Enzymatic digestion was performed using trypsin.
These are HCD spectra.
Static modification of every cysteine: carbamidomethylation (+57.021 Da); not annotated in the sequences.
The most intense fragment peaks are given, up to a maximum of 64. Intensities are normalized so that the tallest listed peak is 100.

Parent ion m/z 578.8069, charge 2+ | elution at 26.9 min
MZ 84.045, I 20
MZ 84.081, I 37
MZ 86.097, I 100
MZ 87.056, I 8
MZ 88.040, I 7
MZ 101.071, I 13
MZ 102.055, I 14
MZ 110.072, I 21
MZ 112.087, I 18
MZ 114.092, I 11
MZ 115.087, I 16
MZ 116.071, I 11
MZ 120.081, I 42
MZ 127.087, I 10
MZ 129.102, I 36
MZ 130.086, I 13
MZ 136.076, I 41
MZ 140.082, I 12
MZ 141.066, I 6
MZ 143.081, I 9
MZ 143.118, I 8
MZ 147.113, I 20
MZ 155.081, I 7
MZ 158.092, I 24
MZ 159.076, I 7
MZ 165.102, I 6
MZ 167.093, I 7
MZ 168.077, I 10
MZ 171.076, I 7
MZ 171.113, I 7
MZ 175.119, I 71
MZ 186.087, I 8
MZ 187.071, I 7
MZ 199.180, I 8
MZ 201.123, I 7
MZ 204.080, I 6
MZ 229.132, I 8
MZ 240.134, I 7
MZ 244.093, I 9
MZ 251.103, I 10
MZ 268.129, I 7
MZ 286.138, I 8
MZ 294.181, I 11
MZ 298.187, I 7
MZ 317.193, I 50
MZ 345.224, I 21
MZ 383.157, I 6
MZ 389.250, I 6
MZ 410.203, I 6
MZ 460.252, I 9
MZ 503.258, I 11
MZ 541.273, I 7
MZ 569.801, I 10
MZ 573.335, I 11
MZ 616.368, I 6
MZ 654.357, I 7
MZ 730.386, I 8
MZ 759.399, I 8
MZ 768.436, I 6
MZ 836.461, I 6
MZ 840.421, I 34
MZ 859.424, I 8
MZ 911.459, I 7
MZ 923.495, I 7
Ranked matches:
1) (+27.99)-IRENIADAAR, probability 0.75
Measured neutral mass: 1155.599 Da
Interpreted peaks:
m/z 86.097: immonium L/I
m/z 175.119: y1
m/z 317.193: y3
m/z 840.421: b7
m/z 158.092: y1-NH3
m/z 84.045: immonium E-H2O
m/z 112.087: immonium R-NH3
m/z 102.055: immonium E
m/z 114.092: a1
m/z 503.258: y5
m/z 569.801: precursor-H2O 2+
m/z 87.056: immonium N
m/z 730.386: y7
m/z 229.132: y2-NH3
m/z 859.424: y8
m/z 541.273: b4
m/z 298.187: b2
m/z 654.357: b5
m/z 911.459: b8
m/z 88.040: immonium D
m/z 410.203: b3-NH3